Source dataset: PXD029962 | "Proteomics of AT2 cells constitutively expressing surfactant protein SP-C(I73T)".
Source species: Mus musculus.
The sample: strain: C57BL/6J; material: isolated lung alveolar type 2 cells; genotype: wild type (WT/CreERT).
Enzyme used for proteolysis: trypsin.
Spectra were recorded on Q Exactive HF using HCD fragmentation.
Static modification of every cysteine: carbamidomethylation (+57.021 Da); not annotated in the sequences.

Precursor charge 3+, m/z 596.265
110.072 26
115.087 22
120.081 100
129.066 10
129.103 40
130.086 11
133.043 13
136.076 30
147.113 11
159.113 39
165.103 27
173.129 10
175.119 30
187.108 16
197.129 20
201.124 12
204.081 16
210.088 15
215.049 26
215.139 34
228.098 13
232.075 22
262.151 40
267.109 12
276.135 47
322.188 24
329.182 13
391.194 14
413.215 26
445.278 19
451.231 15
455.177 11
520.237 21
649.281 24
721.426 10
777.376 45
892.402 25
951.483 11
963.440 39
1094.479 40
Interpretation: ACSVFQMADKEEESR (99%)
PTMs: only the fixed ones
Formula: C72H115N21O28S2
Monoisotopic mass: 1785.7662 Da
Backbone bonds with an ion: 10 of 14
Species: Mus musculus
Precursor neutral mass: 1785.773 Da
Residues the ladder does not order: A1-C2, S3-Q6
Peak labels: 120.081: F immonium, 133.043: C(cam) immonium, 159.113: internal SV-CO, 175.119: y_1, 187.108: internal SV, 204.081: a_2, 232.075: b_2, 262.151: y_2, 276.135: internal FQ, 391.194: y_3, 520.237: y_4, 649.281: y_5, 777.376: y_6, 892.402: y_7, 963.440: y_8, 1094.479: y_9